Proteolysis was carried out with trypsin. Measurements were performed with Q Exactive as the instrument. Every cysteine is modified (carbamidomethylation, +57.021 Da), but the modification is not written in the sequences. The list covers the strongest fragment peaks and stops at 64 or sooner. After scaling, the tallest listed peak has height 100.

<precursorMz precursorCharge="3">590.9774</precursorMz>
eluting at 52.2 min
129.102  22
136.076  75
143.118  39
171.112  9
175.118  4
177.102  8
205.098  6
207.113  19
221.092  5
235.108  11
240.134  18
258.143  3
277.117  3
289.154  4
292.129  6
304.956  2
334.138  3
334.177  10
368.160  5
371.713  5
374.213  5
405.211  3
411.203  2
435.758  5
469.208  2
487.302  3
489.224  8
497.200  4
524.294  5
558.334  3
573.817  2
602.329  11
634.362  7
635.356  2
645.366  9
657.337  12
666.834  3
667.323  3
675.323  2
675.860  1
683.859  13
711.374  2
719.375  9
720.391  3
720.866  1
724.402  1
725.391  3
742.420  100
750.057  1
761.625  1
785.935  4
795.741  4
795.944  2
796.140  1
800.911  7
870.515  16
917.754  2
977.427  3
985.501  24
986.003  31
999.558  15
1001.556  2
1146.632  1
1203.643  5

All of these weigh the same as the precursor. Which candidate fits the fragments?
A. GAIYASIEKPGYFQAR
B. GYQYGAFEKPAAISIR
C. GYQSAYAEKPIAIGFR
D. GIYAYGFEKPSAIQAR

D, i.e. GIYAYGFEKPSAIQAR.

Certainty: 0.99
Peak labels: y1 175.118, y3 374.213, y4 487.302, y5 558.334, y6 645.366, y7 742.420, y7++ 371.713, y8 870.515, y8++ 435.758, y9 999.558, y10 1146.632, y10++ 573.817, y11 1203.643, y11++ 602.329, y12++ 683.859, y13++ 719.375, y14++ 800.911, b2 171.112, b3 334.177, b4 405.211, y7-H2O 724.402, y7-NH3 725.391, a2 143.118, GF-CO internal 177.102, GF internal 205.098, YA-CO internal 207.113, YG internal 221.092, YA internal 235.108, EK-H2O internal 240.134, EK internal 258.143, FE internal 277.117, AYG internal 292.129, GFE internal 334.138, YGF internal 368.160, YGFE internal 497.200, Imm-Y 136.076